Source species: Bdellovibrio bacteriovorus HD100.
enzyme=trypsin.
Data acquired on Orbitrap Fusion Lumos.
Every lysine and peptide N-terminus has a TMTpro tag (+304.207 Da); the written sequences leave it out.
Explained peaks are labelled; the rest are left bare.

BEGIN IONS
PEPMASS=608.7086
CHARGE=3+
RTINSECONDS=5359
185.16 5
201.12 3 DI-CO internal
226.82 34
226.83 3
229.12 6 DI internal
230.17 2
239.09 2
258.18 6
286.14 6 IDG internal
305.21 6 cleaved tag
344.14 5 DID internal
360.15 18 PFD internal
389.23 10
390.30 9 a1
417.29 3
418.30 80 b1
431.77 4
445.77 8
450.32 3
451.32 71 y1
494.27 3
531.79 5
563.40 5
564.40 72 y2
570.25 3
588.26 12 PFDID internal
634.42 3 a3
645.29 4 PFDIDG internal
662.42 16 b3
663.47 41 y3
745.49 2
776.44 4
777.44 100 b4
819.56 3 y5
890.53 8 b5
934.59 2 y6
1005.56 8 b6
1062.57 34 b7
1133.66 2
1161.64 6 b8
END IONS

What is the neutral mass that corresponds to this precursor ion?
With 1.00728 as the proton mass, (m/z − 1.00728) × 3 = 1823.104 Da.

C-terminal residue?
Lysine, written K.

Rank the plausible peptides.
LPFDIDGVVIK
Estimated confidence: confident